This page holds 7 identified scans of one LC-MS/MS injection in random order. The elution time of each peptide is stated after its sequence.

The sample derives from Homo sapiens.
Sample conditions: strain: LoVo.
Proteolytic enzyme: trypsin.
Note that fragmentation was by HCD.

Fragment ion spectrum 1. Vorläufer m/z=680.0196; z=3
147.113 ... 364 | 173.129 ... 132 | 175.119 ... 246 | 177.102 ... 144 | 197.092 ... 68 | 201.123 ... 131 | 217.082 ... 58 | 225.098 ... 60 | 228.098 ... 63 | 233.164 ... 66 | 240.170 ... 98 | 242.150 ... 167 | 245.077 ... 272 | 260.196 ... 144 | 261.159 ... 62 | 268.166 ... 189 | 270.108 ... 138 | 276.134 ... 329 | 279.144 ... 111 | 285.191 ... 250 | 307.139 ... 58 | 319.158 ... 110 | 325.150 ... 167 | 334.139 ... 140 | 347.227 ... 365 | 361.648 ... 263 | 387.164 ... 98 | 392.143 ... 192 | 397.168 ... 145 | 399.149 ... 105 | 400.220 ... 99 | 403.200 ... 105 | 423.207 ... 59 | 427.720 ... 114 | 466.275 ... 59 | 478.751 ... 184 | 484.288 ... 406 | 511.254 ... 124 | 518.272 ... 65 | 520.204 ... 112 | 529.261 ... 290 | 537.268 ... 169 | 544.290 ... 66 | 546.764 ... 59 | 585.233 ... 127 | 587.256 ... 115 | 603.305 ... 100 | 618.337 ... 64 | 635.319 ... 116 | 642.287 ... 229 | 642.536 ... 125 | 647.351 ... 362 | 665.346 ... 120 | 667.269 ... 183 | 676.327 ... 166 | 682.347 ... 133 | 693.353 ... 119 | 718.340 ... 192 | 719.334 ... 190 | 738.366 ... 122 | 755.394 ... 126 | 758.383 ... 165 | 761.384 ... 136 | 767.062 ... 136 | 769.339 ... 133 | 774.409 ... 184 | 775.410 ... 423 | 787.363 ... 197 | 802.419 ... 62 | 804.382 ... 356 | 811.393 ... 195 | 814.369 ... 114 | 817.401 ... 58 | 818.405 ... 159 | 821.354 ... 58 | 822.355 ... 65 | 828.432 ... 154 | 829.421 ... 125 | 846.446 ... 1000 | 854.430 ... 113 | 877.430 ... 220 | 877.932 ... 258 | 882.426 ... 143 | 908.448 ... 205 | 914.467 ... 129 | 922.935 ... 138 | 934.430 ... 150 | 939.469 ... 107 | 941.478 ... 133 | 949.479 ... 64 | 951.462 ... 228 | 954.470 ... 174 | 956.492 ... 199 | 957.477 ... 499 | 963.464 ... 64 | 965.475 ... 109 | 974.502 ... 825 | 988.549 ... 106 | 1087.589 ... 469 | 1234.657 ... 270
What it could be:
* [+43.0058]-IKDEFQFLQAQYHSLK 99%
Peak annotations: y1 (147.113) | int SL-CO (173.129) | int SL (201.123) | int DE-CO (217.082) | int HS (225.098) | int FL-CO (233.164) | int LQ (242.150) | int DE (245.077) | y2 (260.196) | int FL (261.159) | b2-NH3 (268.166) | int FQ (276.134) | b2 (285.191) | y3 (347.227) | int DEF (392.143) | b3 (400.220) | y4-H2O (466.275) | y8-H2O(2+) (478.751) | y4 (484.288) | b4-H2O (511.254) | int DEFQ (520.204) | b4 (529.261) | y5 (647.351) | b5 (676.327) | y12(2+) (755.394) | y6-NH3 (758.383) | y6 (775.410) | b6-NH3 (787.363) | b6 (804.382) | y7-H2O (828.432) | y7-NH3 (829.421) | y7 (846.446) | y14(2+) (877.430) | y14(2+) iso1 (877.932) | b7-NH3 (934.430) | y15(2+) (941.478) | b7 (951.462) | y8-H2O (956.492) | y8-NH3 (957.477) | y8 (974.502) | y9 (1087.589) | y10 (1234.657)
tR = 144.7 min

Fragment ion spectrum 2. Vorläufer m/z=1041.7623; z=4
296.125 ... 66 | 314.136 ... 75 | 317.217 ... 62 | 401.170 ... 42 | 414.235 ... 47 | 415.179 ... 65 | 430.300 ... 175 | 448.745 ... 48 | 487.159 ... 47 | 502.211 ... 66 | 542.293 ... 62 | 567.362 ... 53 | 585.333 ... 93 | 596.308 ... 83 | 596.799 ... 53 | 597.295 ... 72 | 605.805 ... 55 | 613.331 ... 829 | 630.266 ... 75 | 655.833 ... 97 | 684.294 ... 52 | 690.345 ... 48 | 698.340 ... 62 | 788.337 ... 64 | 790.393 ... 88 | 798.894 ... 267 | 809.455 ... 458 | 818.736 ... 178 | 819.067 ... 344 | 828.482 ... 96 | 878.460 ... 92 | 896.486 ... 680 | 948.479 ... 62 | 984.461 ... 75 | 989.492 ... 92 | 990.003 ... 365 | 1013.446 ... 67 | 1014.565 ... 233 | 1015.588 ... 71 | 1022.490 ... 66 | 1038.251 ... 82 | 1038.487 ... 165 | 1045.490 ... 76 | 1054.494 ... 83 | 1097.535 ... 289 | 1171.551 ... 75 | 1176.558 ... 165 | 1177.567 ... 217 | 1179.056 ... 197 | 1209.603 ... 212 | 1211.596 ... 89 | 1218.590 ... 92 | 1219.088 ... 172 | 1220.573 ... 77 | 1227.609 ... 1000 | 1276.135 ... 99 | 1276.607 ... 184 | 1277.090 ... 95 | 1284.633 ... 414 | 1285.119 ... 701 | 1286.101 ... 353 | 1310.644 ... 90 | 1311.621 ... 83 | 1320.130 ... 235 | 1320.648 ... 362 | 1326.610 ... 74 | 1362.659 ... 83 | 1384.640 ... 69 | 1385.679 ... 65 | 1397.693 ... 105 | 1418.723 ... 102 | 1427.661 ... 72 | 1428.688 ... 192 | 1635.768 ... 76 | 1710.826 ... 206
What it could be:
* KADVQAPVSPSETSQANPYSEGQFLDEHHSVNFHLGLK 99%
Peak annotations: int PSE-H2O (296.125) | int PSE (314.136) | y3 (317.217) | b4 (414.235) | int PSET (415.179) | y4 (430.300) | b9(2+) (448.745) | int PSETS (502.211) | b5 (542.293) | y5 (567.362) | a6 (585.333) | b6-NH3 (596.308) | b12-NH3(2+) (596.799) | b6 (613.331) | b13(2+) (655.833) | b14-H2O(2+) (690.345) | b16-NH3(2+) (790.393) | b16(2+) (798.894) | b8 (809.455) | y21(3+) (818.736) | y21(3+) iso1 (819.067) | y7 (828.482) | b9-H2O (878.460) | b9 (896.486) | y17(2+) (989.492) | y9 (1014.565) | y18-NH3(2+) (1045.490) | y19(2+) (1097.535) | b23-H2O(2+) (1177.567) | y20(2+) (1179.056) | b12 (1209.603) | y21-H2O(2+) (1218.590) | y21-NH3(2+) (1219.088) | y21(2+) (1227.609) | y22(2+) (1284.633) | b13 (1310.644) | y23-NH3(2+) (1311.621) | y23(2+) (1320.130) | b14 (1397.693) | y25(2+) (1427.661) | b17 (1710.826)
tR = 128.1 min

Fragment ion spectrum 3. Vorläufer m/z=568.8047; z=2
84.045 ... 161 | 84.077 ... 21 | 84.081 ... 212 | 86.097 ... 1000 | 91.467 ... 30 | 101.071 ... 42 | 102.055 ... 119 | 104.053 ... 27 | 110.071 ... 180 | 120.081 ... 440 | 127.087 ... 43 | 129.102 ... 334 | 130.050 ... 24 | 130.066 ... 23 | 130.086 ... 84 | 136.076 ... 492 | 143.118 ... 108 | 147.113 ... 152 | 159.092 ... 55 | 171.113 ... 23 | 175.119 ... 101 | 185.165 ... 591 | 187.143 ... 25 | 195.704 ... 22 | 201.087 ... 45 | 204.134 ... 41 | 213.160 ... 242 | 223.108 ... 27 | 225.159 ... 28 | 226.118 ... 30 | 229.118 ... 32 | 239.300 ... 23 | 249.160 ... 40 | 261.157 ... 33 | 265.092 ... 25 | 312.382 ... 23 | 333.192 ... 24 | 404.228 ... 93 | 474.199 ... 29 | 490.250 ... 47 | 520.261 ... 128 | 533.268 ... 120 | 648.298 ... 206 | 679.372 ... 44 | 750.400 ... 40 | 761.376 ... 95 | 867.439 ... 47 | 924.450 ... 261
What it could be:
* LVYLN[+0.9840]EAWK 99%
Peak annotations: imm E-H2O (84.045) | imm K-NH3 (84.081) | imm L/I (86.097) | imm E (102.055) | y1-H2O (129.102) | y1-NH3 (130.086) | imm Y (136.076) | y1 (147.113) | imm W (159.092) | a2 (185.165) | int EA (201.087) | b2 (213.160) | int LN[+0.9840] (229.118) | y2 (333.192) | y3 (404.228) | y4 (533.268) | y5 (648.298) | y6 (761.376) | y7 (924.450)
tR = 99.2 min

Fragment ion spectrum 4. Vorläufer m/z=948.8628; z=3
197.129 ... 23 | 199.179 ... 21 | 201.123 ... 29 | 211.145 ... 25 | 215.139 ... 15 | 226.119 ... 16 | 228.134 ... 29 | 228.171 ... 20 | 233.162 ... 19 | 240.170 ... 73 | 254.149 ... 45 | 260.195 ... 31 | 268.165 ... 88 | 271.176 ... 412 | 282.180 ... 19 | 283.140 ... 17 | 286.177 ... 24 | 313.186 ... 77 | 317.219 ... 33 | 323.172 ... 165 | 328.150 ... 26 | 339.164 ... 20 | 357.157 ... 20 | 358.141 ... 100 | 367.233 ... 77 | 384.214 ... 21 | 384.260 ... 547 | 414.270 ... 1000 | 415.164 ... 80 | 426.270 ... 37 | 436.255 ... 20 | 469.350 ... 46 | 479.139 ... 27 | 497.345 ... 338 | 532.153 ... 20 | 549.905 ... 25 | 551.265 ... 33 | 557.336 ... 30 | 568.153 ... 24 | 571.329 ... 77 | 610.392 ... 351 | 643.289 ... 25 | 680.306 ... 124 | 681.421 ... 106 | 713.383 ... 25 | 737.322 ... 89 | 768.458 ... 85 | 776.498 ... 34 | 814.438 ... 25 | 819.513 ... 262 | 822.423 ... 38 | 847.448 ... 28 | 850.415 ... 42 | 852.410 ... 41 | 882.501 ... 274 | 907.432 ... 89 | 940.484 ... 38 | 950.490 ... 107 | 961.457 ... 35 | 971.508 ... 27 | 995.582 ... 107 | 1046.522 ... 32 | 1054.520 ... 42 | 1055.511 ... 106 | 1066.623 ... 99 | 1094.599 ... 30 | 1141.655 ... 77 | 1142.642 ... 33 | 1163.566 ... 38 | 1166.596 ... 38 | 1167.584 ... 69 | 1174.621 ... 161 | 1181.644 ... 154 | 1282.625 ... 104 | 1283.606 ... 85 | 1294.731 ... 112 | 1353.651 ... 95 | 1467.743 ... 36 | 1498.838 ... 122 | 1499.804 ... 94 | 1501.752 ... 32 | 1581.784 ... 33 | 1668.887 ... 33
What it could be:
* [+43.0058]-VKIIPPQPMEGLGFLDALNSAPVPGIK 99%
Peak annotations: int PV (197.129) | int IP (211.145) | int PQ (226.119) | int LN (228.134) | b4-H2O(2+) (240.170) | b2-NH3 (254.149) | y2 (260.195) | int APV (268.165) | b2 (271.176) | y3 (317.219) | int PPQ (323.172) | int QPM (357.157) | int PME (358.141) | b3-NH3 (367.233) | b3 (384.260) | y4 (414.270) | int PMEG (415.164) | int IPPQ (436.255) | a4 (469.350) | b4 (497.345) | int PPQPM (551.265) | y6 (610.392) | int PPQPME (680.306) | y7 (681.421) | y8 (768.458) | b7 (819.513) | y9 (882.501) | y10 (995.582) | y11 (1066.623) | y23(2+) (1174.621) | y12 (1181.644) | y13 (1294.731) | y15 (1498.838)
tR = 223.6 min

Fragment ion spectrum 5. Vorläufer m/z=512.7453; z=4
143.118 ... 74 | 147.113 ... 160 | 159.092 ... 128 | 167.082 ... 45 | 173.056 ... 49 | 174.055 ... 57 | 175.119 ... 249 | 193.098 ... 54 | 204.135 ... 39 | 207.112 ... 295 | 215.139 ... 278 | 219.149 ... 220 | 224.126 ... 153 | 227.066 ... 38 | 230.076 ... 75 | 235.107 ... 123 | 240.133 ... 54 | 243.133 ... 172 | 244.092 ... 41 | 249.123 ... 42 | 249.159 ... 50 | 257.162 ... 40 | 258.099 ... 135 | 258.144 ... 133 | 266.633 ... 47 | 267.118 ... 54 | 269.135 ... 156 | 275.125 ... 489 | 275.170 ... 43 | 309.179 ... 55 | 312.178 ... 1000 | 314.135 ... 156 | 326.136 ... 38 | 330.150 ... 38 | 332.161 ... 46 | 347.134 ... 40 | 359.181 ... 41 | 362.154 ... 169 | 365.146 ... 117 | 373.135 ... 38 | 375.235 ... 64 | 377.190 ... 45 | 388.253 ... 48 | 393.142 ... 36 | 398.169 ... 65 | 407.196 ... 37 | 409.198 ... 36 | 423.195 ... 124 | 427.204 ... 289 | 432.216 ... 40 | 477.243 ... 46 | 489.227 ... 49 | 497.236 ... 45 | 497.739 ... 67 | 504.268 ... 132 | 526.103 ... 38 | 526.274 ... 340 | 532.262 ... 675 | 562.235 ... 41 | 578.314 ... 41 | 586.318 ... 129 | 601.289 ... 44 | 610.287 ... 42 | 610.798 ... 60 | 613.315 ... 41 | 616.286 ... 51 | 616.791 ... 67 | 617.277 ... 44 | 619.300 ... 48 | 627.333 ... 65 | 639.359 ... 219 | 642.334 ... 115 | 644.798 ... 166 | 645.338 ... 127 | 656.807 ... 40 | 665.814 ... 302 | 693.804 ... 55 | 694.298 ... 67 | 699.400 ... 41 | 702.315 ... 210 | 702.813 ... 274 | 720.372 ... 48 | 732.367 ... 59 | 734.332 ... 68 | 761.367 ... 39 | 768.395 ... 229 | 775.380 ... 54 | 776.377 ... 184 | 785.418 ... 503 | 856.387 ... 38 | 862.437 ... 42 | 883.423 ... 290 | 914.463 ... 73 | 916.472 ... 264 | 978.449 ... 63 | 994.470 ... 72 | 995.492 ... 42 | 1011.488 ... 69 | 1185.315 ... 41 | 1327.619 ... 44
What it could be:
* HHSLGLN[+0.9840]GGYQDELVDHR 99%
Peak annotations: int N[+0.9840]G (173.056) | y1 (175.119) | int EL-CO (215.139) | int N[+0.9840]GG (230.076) | int SLG-H2O (240.133) | int EL (243.133) | int QD (244.092) | int SLG (258.144) | b5(2+) (266.633) | b2 (275.125) | y2 (312.178) | b3 (362.154) | int QDE (373.135) | int N[+0.9840]GGY (393.142) | b8(2+) (409.198) | y3 (427.204) | y8-H2O(2+) (497.236) | y8-NH3(2+) (497.739) | a5 (504.268) | y4 (526.274) | b5 (532.262) | y10(2+) (616.286) | y10(2+) iso1 (616.791) | b6-H2O (627.333) | y5 (639.359) | y11(2+) (644.798) | b6 (645.338) | y12-NH3(2+) (693.804) | y12(2+) (702.315) | y12(2+) iso1 (702.813) | y6 (768.395) | y7 (883.423) | y8-NH3 (994.470) | y8 (1011.488)
tR = 59.0 min

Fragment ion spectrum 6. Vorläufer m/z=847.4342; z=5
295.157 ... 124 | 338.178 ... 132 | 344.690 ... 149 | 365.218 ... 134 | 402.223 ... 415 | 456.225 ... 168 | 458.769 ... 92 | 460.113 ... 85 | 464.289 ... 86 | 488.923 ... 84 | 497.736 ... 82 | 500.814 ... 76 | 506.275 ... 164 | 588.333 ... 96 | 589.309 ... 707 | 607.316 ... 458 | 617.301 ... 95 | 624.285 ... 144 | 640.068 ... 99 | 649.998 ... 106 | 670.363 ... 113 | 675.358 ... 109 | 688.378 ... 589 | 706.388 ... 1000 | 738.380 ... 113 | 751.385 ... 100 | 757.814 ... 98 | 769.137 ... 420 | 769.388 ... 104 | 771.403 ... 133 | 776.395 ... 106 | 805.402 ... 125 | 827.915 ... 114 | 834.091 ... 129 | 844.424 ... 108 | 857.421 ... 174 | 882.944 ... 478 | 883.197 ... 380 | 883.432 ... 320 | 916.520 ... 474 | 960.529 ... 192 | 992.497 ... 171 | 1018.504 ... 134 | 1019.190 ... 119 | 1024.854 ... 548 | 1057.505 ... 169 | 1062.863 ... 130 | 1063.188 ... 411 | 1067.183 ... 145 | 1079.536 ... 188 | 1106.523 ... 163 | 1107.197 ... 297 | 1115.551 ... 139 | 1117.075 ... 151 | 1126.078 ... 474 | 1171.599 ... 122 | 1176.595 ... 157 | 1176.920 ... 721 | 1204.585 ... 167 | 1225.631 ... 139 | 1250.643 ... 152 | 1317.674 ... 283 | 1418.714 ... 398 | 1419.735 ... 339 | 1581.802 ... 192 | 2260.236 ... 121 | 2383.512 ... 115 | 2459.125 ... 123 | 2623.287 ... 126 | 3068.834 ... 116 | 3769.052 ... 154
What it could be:
* HSPALTVPLMNPGGQFHPTPPPLQHYTLEDIATSHLYR 99%
Peak annotations: b6-H2O(2+) (295.157) | y2 (338.178) | b7-H2O(2+) (344.690) | b8(2+) (402.223) | int PLMN (456.225) | b9(2+) (458.769) | b5 (506.275) | y4 (588.333) | b6-H2O (589.309) | b6 (607.316) | int PGGQFH (624.285) | int PPPLQH (670.363) | y5 (675.358) | b7-H2O (688.378) | b7 (706.388) | y6 (776.395) | b9 (916.520) | y8 (960.529) | y26(3+) (992.497) | y27(3+) (1024.854) | y28(3+) (1062.863) | y28(3+) iso1 (1063.188) | y29(3+) (1106.523) | y19-H2O(2+) (1117.075) | y19(2+) (1126.078) | y20(2+) (1176.595) | y10 (1204.585) | y11 (1317.674) | y12 (1418.714) | y13 (1581.802)
tR = 187.2 min

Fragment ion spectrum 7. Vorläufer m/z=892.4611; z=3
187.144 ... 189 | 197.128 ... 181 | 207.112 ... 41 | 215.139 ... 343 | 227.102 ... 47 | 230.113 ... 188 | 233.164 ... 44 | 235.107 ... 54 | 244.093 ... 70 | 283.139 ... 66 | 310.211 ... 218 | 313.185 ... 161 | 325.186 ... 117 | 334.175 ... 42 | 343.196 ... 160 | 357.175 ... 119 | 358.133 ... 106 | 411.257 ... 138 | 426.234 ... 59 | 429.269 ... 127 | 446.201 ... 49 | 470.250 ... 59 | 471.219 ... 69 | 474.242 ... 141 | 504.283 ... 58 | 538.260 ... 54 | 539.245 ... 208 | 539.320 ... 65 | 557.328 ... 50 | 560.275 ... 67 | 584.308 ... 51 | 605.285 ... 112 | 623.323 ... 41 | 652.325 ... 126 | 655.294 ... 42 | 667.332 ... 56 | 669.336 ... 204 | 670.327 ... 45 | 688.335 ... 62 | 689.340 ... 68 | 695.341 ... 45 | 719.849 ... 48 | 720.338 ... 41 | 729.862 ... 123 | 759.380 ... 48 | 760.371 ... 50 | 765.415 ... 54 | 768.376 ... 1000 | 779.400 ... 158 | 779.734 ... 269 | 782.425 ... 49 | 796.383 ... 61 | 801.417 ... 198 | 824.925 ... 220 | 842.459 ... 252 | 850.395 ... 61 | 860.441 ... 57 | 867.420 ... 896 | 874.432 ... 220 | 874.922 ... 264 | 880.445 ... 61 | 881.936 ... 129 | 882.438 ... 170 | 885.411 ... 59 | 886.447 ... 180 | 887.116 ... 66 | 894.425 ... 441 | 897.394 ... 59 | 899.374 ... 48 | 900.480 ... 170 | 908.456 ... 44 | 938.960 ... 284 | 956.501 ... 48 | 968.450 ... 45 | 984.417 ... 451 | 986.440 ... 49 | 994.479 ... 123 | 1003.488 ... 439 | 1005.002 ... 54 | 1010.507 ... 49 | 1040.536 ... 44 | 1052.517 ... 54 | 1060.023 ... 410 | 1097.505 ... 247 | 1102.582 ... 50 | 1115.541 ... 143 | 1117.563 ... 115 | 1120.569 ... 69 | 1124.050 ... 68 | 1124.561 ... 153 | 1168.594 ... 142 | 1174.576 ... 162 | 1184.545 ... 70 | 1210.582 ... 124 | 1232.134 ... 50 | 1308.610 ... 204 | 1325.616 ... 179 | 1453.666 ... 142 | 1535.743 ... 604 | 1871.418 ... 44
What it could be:
* LTITQLENNIPSSFLHPNWASHR 99%
Peak annotations: a2 (187.144) | b2-H2O (197.128) | int SF-CO (207.112) | b2 (215.139) | int TQ (230.113) | int SF (235.107) | int EN (244.093) | b3-H2O (310.211) | int NIP (325.186) | int ITQ (343.196) | int LEN (357.175) | int ENN (358.133) | b4-H2O (411.257) | b4 (429.269) | y4 (470.250) | int LENN (471.219) | b5-H2O (539.320) | b5 (557.328) | y11-H2O(2+) (667.332) | int PSSFLH (669.336) | y12(2+) (719.849) | y13(2+) (768.376) | b7-NH3 (782.425) | y14(2+) (824.925) | y7-NH3 (850.395) | y7 (867.420) | y15(2+) (881.936) | y15(2+) iso1 (882.438) | precursor-H2O(3+) (886.447) | y16(2+) (938.960) | y17-H2O(2+) (994.479) | y17(2+) (1003.488) | b9-NH3 (1010.507) | y18(2+) (1060.023) | y19-NH3(2+) (1115.541) | y9 (1117.563) | y19(2+) (1124.050) | y19(2+) iso1 (1124.561) | y20(2+) (1174.576) | y13 (1535.743)
tR = 195.8 min